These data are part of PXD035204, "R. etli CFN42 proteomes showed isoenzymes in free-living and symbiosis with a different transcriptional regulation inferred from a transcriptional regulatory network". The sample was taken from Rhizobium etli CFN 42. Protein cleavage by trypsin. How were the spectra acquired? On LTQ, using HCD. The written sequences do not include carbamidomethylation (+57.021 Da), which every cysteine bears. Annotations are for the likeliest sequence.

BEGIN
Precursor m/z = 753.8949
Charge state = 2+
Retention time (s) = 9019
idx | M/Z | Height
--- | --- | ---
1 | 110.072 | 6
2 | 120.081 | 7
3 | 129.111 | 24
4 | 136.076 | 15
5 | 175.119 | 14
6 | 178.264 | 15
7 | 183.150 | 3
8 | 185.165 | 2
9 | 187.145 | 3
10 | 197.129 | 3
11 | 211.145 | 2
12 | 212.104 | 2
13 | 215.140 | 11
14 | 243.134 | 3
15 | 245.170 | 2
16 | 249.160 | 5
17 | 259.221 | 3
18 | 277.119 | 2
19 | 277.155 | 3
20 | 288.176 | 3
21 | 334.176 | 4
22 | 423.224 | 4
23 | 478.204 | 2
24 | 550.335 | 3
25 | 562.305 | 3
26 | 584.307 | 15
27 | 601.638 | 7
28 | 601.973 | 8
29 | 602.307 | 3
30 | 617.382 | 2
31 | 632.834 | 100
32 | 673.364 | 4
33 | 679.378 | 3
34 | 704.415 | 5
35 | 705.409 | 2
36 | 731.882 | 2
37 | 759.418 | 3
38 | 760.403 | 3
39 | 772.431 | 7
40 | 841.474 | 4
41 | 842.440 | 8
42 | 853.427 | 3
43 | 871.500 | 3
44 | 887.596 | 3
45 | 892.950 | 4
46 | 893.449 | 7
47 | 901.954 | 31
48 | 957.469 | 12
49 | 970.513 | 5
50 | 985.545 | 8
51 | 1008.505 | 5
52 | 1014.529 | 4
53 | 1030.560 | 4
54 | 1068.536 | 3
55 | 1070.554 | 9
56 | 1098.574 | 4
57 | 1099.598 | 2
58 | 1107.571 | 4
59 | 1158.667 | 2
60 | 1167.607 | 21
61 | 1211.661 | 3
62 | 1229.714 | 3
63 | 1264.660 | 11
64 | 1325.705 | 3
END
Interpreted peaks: y1 175.12 | y4 550.34 | y5 679.38 | y6 842.44 | y9 1167.61 | y9(2+) 584.31 | y10 1264.66 | y10(2+) 632.83 | b2 243.13 | a2 215.14 | IP-CO internal 183.15 | IP internal 211.15 | PPLD internal 423.22 | Y immonium 136.08
Likeliest peptide: EIPPLDYEIVYR
Probability: 0.99
Next best: none
Modified residues: none; Mass error: -0.9 ppm; Bonds covered: 6 of 11; Measured neutral mass: 1505.775 Da